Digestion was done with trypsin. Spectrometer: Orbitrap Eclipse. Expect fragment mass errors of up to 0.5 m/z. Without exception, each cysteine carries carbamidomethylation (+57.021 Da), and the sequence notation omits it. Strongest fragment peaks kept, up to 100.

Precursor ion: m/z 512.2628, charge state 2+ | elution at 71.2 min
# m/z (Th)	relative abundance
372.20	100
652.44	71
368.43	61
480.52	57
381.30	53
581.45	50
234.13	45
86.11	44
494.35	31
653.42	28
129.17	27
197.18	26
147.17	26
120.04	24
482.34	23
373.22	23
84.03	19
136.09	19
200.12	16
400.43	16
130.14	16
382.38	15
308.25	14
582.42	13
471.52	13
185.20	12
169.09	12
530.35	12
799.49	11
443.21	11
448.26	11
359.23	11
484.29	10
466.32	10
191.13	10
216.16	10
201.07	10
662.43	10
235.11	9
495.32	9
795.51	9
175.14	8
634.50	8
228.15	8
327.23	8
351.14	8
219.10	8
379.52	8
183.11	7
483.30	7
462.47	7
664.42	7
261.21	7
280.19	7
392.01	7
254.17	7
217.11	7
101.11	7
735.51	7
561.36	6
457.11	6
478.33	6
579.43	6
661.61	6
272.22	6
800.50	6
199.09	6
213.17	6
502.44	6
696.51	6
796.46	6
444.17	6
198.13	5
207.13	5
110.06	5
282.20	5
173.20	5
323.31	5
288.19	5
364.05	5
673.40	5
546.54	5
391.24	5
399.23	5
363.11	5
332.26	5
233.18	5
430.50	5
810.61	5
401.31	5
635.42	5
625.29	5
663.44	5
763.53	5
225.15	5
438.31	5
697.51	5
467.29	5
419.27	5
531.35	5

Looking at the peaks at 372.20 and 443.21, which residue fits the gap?
A gap of 71.01 fits alanine (A), residue mass 71.04.

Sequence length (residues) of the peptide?
The peptide has 9 residues.

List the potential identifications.
[-17.0265]-QIM[+15.9949]ASIFSK
Estimated confidence: 0.99
Lower-ranked matches: none

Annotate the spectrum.
372.20 -> b3 | 652.44 -> y6 | 381.30 -> y3 | 581.45 -> y5 | 234.13 -> y2 | 86.11 -> L/I immonium | 494.35 -> y4 | 653.42 -> y6 isotope | 129.17 -> y1-H2O | 197.18 -> a2 | 147.17 -> y1 | 120.04 -> F immonium | 373.22 -> b3 isotope | 84.03 -> a1 | 400.43 -> y7++ | 382.38 -> y3 isotope | 582.42 -> y5 isotope | 530.35 -> b5 | 799.49 -> y7 | 443.21 -> b4 | 216.16 -> y2-H2O | 495.32 -> y4 isotope | 800.50 -> y7 isotope | 207.13 -> b2-H2O | 625.29 -> b6-H2O | 225.15 -> b2 | 531.35 -> b5 isotope

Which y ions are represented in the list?
y1, y2, y3, y4, y5, y6 and y7.

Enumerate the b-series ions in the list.
b2, b3, b4 and b5.

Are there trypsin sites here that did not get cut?
Missed sites: 0.

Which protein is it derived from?
glutamate dehydrogenase (NADP(+)) (TGME49_293180, A0A125YZM4), residues 533 to 541.